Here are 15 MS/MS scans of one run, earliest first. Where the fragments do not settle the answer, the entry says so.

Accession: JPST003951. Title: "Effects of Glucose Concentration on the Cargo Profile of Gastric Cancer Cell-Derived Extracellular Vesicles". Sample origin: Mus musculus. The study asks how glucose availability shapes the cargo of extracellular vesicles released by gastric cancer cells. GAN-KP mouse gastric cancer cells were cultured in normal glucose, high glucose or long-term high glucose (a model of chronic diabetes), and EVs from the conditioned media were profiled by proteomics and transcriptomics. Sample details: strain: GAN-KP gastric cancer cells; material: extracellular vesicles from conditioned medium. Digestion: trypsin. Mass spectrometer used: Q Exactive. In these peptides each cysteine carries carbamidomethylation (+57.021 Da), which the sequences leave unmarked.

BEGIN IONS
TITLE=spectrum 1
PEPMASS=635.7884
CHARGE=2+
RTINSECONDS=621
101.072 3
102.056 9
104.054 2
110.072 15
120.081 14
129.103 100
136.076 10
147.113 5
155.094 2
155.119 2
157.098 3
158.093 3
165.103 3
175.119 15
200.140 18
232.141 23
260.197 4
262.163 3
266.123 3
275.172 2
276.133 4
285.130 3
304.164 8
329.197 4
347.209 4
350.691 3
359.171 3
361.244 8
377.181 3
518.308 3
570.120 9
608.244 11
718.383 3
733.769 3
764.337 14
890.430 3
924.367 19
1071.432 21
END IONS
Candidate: AKFCGVCTDGR, confident, 99%
Chemical formula: C51H83N17O17S2 | Error: +2.2 ppm | Cleavages seen: 6 of 10 | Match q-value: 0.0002 | Order not fixed by the main ion series: A1-K2, G5-V6, C7-D9
Assignments: 120.081 immonium F, 158.093 y1-NH3, 175.119 y1, 200.140 b2, 232.141 y2, 329.197 b3-H2O, 347.209 b3, 608.244 y5, 764.337 y7, 924.367 y8, 1071.432 y9

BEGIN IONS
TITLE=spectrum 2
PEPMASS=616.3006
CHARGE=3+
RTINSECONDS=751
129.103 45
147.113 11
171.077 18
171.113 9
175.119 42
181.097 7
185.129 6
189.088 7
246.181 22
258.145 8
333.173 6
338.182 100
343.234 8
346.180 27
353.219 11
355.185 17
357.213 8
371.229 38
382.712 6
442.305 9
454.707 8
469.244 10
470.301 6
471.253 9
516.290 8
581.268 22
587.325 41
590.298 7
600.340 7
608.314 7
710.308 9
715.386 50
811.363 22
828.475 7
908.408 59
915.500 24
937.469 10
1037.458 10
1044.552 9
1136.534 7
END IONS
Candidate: KEEMYLNEAGFNFVR, fairly confident, 90%
Chemical formula: C83H123N21O25S | Error: +4.3 ppm | Cleavages seen: 4 of 14 | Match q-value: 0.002 | Order not fixed by the main ion series: K1-E2, E3-N7, A9-V14
Assignments: 175.119 y1, 258.145 b2, 333.173 y5-NH3++, 454.707 b7++, 908.408 b7, 1037.458 b8

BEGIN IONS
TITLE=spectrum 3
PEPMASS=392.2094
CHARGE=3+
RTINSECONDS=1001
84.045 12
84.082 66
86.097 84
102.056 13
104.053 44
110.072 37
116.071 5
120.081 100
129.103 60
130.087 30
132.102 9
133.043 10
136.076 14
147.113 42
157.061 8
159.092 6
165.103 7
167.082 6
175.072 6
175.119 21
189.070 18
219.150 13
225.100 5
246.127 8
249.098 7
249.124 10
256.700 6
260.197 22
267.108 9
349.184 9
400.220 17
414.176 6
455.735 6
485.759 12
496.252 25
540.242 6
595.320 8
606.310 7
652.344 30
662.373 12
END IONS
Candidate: VFEHSSVELK, fairly confident, 90%
Chemical formula: C53H83N13O17 | Error: +2.9 ppm | Cleavages seen: 4 of 9 | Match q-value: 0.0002 | Order not fixed by the main ion series: V1-E3, S5-E8
Assignments: 84.045 immonium E-H2O, 84.082 immonium K-NH3, 86.097 immonium L/I, 102.056 immonium E, 110.072 immonium H, 120.081 immonium F, 129.103 y1-H2O, 130.087 y1-NH3, 147.113 y1, 157.061 int SS-H2O, 175.072 int SS, 219.150 a2, 225.100 int HS, 249.098 int EH-H2O, 260.197 y2, 267.108 int EH, 400.220 y7++, 414.176 int FEH, 455.735 y8-H2O++, 662.373 y6

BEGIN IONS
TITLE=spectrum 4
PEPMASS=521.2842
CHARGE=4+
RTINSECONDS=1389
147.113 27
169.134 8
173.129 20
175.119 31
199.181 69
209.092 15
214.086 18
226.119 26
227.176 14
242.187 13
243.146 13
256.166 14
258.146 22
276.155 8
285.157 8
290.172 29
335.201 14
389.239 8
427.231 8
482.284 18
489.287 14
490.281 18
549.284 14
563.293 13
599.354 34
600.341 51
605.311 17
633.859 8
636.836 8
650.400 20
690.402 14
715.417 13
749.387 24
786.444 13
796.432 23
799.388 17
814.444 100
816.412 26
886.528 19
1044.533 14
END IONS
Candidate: VGIKDSPVNKVEPNDTLEK, fairly confident, 90%
Chemical formula: C90H152N24O32 | Error: +3.5 ppm | Cleavages seen: 8 of 18 | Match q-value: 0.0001 | Order not fixed by the main ion series: V1-S6, P7-K10, V11-E12, P13-N14
Assignments: 147.113 y1, 242.187 a3, 258.146 y2-H2O, 276.155 y2, 389.239 y3, 490.281 y4, 600.341 b6, 605.311 y5, 633.859 b12++, 799.388 y7-NH3, 816.412 y7, 1044.533 y9

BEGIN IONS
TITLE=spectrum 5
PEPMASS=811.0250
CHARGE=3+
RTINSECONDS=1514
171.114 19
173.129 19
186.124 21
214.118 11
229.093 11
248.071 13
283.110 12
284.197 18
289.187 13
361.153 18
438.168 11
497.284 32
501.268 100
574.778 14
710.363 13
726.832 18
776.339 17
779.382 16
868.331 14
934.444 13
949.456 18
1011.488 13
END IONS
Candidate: GISCM[Oxidation]NTTVSESPFKCDPDAAK, tentative, 60%
Assignments: 171.114 b2, 289.187 y3, 361.153 int ISC, 501.268 y5, 574.778 y10++, 776.339 y7

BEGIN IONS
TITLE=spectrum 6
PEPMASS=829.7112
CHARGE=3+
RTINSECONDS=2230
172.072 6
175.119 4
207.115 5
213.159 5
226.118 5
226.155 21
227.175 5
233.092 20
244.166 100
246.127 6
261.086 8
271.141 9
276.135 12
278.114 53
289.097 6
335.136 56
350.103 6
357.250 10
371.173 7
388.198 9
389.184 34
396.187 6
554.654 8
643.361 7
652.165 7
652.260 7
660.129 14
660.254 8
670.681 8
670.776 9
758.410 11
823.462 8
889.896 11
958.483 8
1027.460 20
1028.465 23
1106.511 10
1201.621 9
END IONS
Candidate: YNGVFQECCQAEDKGACLLPK, fairly confident, 90%
Chemical formula: C105H163N29O35S3 | Error: +3.6 ppm | Cleavages seen: 7 of 20 | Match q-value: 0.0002 | Order not fixed by the main ion series: Y1-N2, F5-Q6, E7-Q10, A11-L18, P20-K21
Assignments: 172.072 int NG, 226.155 y2-H2O, 227.175 int LL, 244.166 y2, 261.086 b2-NH3, 271.141 int NGV, 276.135 int FQ, 278.114 b2, 289.097 int CQ, 335.136 b3, 357.250 y3, 889.896 y15++, 1027.460 y17++, 1201.621 y11

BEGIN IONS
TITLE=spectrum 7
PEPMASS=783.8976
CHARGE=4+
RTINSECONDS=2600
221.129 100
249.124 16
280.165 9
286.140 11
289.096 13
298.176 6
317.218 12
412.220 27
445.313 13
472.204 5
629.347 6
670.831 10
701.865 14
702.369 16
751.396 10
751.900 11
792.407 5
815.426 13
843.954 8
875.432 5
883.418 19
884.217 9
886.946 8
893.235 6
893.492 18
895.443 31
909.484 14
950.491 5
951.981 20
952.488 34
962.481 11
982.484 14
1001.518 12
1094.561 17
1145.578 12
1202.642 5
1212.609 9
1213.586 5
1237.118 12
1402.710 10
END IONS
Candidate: TFPTVNPSTGEVICQVAEGNKEDVDKAVK, fairly confident, 90%
Chemical formula: C134H218N36O48S | Error: +5.4 ppm | Cleavages seen: 11 of 28 | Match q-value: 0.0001 | Order not fixed by the main ion series: T1-F2, P3-N6, P7-E11, A17-E18, G19-D25, A27-K29
Assignments: 221.129 a2, 249.124 b2, 280.165 int PTV-H2O, 286.140 int PST, 289.096 int CQ, 298.176 int PTV, 317.218 y3, 412.220 int PTVN, 445.313 y4, 472.204 int PSTGE, 701.865 y13++, 702.369 y13++ iso1, 751.396 y14++, 751.900 y14++ iso1, 815.426 y15++, 895.443 y16++, 951.981 y17++, 952.488 y17++ iso1, 1001.518 y18++, 1202.642 y11, 1237.118 y23++, 1402.710 y13

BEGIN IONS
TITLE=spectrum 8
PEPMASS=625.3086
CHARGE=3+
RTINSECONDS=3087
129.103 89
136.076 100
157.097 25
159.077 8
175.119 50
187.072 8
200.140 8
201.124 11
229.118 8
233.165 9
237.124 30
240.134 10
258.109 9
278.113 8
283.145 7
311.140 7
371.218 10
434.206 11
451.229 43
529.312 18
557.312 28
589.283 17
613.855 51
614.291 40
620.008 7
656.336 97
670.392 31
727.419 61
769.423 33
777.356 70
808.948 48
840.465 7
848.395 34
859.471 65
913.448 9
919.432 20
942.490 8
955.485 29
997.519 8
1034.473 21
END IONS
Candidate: GLRDVDIADAAYYFER, confident, 99%
Chemical formula: C84H124N22O27 | Error: +1.8 ppm | Cleavages seen: 9 of 15 | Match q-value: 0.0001 | Order not fixed by the main ion series: G1-D6, F14-E15
Assignments: 136.076 immonium Y, 159.077 int AD-CO, 175.119 y1, 187.072 int AD, 201.124 int DI-CO, 229.118 int DI, 258.109 int ADA, 283.145 int YF-CO, 311.140 int YF, 434.206 y3-NH3, 451.229 y3, 614.291 y4, 656.336 b6, 769.423 b7, 777.356 y5, 840.465 b8, 848.395 y6, 919.432 y7, 955.485 b9, 1034.473 y8

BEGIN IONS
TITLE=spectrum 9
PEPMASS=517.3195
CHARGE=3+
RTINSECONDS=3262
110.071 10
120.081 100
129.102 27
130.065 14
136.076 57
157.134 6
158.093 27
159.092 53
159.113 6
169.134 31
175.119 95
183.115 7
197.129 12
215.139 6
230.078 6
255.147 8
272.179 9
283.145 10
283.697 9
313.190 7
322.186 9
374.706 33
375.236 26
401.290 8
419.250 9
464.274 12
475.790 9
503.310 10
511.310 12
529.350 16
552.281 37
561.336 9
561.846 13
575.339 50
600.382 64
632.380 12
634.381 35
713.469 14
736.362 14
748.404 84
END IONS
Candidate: RRPALGWLAQLLR, fairly confident, 90%
Chemical formula: C71H120N24O15 | Error: +0.1 ppm | Cleavages seen: 5 of 12 | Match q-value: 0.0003 | Order not fixed by the main ion series: R1-W7
Assignments: 158.093 y1-NH3, 159.092 immonium W, 175.119 y1, 313.190 int LAQ, 401.290 y3, 419.250 b7++, 464.274 b4-NH3, 475.790 b8++, 511.310 b9++, 529.350 y4, 575.339 b10++, 600.382 y5, 634.381 b6-NH3, 713.469 y6

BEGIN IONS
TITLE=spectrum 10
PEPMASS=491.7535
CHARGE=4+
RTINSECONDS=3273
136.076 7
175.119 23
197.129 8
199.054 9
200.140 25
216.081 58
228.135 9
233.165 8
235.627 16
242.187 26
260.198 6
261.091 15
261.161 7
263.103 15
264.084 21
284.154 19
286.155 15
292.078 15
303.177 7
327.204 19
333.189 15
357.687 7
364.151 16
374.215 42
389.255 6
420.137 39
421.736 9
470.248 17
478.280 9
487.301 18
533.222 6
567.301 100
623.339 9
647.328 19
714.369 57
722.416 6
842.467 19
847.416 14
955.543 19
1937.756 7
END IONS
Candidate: CMQLTDFILKFPHSAR, confident, 99%
Chemical formula: C88H138N24O23S2 | Error: +2.1 ppm | Cleavages seen: 10 of 15 | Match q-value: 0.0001 | Order not fixed by the main ion series: C1-M2, T5-I8, S14-A15
Assignments: 175.119 y1, 233.165 int FI-CO, 235.627 y4++, 242.187 int LK, 261.161 int FI, 263.103 int DF, 264.084 a2, 284.154 y5++, 292.078 b2, 333.189 y3, 357.687 y6++, 364.151 int TDF, 389.255 int LKF, 420.137 b3, 421.736 y7++, 470.248 y4, 478.280 y8++, 533.222 b4, 567.301 y5, 714.369 y6, 842.467 y7, 955.543 y8
Likely also present: NIVWIAECIAQR (3+, m/z 491.60): 228.135 b2, 303.177 y2, 327.204 b3, 374.215 y3, 487.301 y4, 647.328 y5, 847.416 y7

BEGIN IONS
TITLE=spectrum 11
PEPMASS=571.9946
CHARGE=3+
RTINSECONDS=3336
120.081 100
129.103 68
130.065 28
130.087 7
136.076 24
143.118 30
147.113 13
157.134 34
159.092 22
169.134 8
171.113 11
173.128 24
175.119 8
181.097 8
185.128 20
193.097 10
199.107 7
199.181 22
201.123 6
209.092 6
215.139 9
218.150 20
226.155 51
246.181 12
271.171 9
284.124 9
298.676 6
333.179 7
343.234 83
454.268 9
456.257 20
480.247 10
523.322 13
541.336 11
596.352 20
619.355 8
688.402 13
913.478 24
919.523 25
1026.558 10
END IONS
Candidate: IGKLEGWELFPTPKV, fairly confident, 90%
Chemical formula: C83H128N18O21 | Error: +6.9 ppm | Cleavages seen: 6 of 14 | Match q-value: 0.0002 | Order not fixed by the main ion series: I1-G2, K3-E5, G6-E8, F10-T12, K14-V15
Assignments: 120.081 immonium F, 143.118 a2, 159.092 immonium W, 171.113 b2, 181.097 int PT-H2O, 199.107 int PT, 226.155 int PK, 246.181 y2, 271.171 b5++, 343.234 y3, 523.322 b5-H2O, 541.336 b5, 688.402 y6, 913.478 b8, 1026.558 b9

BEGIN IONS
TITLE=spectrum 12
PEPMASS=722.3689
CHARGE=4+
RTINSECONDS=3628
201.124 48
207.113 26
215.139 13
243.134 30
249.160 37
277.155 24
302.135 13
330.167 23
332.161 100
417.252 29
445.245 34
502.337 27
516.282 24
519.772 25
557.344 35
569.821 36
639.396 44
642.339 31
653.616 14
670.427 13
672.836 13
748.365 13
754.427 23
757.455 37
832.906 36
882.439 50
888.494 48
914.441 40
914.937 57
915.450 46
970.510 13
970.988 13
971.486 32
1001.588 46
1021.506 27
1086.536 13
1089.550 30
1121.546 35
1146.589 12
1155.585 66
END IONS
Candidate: SIPAYLAETLYYAM[Oxidation]KGAGTDDHTLIR, fairly confident, 90%
Chemical formula: C129H200N32O41S | Error: +6.8 ppm | Cleavages seen: 12 of 25 | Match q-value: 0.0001 | Order not fixed by the main ion series: S1-I2, P3-L6, A7-E8, Y12-M14, G16-G18, T19-D20, T23-R26
Assignments: 201.124 b2, 302.135 int AET, 332.161 int PAY, 445.245 int IPAY, 502.337 y4, 516.282 int PAYLA, 639.396 y5, 642.339 y12++, 754.427 y6, 832.906 y15++, 882.439 y16-CH4SO++, 914.441 y16++, 914.937 y16++ iso1, 970.510 y8, 970.988 y17++, 1021.506 y18++, 1089.550 y20-CH4SO++, 1121.546 y20++, 1155.585 y11

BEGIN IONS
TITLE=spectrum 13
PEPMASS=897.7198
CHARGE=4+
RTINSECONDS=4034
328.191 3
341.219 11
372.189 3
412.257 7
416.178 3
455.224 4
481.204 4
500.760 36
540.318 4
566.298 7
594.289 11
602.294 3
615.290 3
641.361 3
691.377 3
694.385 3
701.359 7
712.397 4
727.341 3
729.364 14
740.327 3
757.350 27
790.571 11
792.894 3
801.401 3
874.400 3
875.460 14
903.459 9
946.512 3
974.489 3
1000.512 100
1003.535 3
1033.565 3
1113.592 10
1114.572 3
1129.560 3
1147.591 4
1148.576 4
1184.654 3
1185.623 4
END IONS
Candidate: VIQAQTAYSANPASQAFVLVDASAALPPDGNLYPK, fairly confident, 90%
Chemical formula: C162H251N41O51 | Error: +5.4 ppm | Cleavages seen: 11 of 34 | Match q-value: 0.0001 | Order not fixed by the main ion series: V1-Q3, S9-N11, P12-A25, P28-D29, G30-K35
Assignments: 341.219 b3, 372.189 int AQTA, 412.257 b4, 455.224 int PASQA, 481.204 int PPDGN, 500.760 y9++, 540.318 b5, 594.289 int PPDGNL, 602.294 int PASQAF, 641.361 b6, 691.377 y6, 694.385 b7-H2O, 712.397 b7, 875.460 b8, 903.459 y8, 1000.512 y9, 1113.592 y10, 1129.560 b11-H2O, 1147.591 b11

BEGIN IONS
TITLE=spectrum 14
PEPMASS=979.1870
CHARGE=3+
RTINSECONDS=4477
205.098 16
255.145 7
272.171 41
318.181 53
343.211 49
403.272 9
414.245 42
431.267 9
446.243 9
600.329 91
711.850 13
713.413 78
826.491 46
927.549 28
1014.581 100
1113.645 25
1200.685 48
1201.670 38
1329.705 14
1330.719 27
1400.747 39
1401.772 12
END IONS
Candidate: FGLIQSM[Oxidation]KELDSGLAESVSTLIWAAPR, confident, 99%
Chemical formula: C131H211N33O41S | Error: +7.9 ppm | Cleavages seen: 16 of 26 | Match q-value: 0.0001 | Order not fixed by the main ion series: F1-G2, Q5-G13, P26-R27
Assignments: 205.098 b2, 255.145 y2-NH3, 272.171 y2, 318.181 b3, 343.211 y3, 403.272 a4, 414.245 y4, 431.267 b4, 600.329 y5, 711.850 b13++, 713.413 y6, 826.491 y7, 927.549 y8, 1014.581 y9, 1113.645 y10, 1200.685 y11, 1329.705 y12, 1400.747 y13

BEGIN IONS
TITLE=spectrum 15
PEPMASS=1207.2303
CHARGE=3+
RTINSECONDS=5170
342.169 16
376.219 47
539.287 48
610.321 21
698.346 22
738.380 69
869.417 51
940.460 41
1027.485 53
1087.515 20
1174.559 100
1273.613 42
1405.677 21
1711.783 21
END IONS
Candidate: [Acetyl]-ADIKNNPEYSSFFGVMGASSAMVFSAMGAAYGTAK, fairly confident, 90%
Chemical formula: C160H239N39O51S3 | Error: +6.1 ppm | Cleavages seen: 13 of 34 | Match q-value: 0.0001 | Order not fixed by the main ion series: A1-I3, K4-N6, P7-Y9, S11-V15, M16-M22, V23-F24, G28-A29, G32-K35
Assignments: 342.169 b3, 376.219 y4, 539.287 y5, 610.321 y6, 698.346 b6, 738.380 y8, 869.417 y9, 940.460 y10, 1027.485 y11, 1087.515 b9, 1174.559 b10, 1273.613 y13, 1711.783 b15